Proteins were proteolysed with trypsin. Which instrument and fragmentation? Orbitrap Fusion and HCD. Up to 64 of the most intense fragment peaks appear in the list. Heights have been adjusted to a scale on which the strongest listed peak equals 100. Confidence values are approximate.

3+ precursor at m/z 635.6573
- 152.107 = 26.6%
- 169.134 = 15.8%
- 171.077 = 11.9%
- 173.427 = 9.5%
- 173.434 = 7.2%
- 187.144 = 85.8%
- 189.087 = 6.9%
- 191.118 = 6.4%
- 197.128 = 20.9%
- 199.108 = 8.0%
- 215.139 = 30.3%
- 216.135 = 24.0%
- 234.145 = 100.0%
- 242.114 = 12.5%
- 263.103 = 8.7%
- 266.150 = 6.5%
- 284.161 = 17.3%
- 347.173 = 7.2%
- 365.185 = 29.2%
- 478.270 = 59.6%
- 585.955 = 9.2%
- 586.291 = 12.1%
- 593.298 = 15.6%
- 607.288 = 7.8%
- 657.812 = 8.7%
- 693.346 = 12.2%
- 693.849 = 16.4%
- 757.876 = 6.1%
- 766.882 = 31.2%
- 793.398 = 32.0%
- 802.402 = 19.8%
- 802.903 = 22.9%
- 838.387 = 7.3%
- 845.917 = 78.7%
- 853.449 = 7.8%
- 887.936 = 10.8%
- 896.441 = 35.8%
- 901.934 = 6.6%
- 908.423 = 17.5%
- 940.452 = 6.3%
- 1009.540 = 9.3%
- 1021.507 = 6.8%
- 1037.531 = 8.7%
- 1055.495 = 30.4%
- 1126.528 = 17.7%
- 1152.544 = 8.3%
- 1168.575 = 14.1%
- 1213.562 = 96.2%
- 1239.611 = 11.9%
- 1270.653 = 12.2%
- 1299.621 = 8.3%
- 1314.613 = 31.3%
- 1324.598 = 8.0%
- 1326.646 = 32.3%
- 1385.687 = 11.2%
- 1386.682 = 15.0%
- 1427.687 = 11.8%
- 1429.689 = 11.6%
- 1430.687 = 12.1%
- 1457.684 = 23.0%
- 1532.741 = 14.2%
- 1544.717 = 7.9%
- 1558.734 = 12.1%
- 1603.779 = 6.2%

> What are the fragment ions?
ion	m/z
int(TS-H2O)	171.08
a2+	187.14
int(TS)	189.09
b2-H2O+	197.13
b2+	215.14
y2-H2O+	216.14
y2+	234.15
int(FD)	263.10
b3-H2O+	284.16
y3-H2O+	347.17
y3+	365.19
y4+	478.27
y5+	593.30
y11++	693.35
y11++ M+1	693.85
y12-H2O++	757.88
y12++	766.88
y13-H2O++	793.40
y13++	802.40
y13++ M+1	802.90
y14++	845.92
y7+	853.45
y15++	896.44
y10+	1270.65
y11+	1385.69
y11+ M+1	1386.68
b12+	1427.69

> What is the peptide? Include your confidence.
LTSAFDFNRFLDLMSK
Confidence: 99%
Other contenders: n/a